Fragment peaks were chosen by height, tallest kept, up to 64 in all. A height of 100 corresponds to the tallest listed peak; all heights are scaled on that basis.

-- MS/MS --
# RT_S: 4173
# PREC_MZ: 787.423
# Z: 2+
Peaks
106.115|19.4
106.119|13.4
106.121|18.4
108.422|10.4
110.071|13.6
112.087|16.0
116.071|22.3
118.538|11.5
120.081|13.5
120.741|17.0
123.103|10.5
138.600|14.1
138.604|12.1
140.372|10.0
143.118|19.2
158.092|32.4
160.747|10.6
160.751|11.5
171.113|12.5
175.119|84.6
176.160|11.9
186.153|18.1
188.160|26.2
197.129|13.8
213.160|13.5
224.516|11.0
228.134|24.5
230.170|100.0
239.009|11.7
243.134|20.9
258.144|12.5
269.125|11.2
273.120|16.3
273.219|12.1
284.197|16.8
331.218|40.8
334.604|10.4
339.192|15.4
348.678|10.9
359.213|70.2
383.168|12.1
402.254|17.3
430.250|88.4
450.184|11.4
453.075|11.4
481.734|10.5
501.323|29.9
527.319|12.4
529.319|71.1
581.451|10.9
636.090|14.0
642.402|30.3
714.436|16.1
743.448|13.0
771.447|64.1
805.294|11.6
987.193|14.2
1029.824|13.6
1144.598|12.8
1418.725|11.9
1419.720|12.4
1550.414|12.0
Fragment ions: R-NH3 immonium (112.09); internal AV-CO (143.12); y1-NH3 (158.09); internal AV (171.11); y1 (175.12); internal VL (213.16); internal LN (228.13); cleaved tag (230.17); internal LE (243.13); internal NAS (273.12); internal AVL (284.20); a1 (331.22); b1 (359.21); a2 (402.25); b2 (430.25); a3 (501.32); b3 (529.32); b4 (642.40); a5 (743.45); b5 (771.45); y10 (1144.60)
Top hit: [+229.1629]-EAVLELNASNER
Certainty: secure
Molecular formula: C63[13C]4H113N18[15N]O24 | Protein: Replication factor C subunit 2 (RfC4, P53034) | Residues: 80-91 | Taxon: Drosophila melanogaster | Residues the ladder does not order: L6-E11

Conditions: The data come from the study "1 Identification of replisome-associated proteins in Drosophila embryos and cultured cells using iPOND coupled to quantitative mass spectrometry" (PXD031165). The sample material stems from Drosophila melanogaster. Sample details: material: whole embryos; time: 3-5 h after egg laying (post-MZT); extract: iPOND streptavidin pull-down of EdU-labelled nascent chromatin; multiplexed conditions: EdU pulse and thymidine chase replicates. Digestion of the proteins employed trypsin. These are HCD spectra.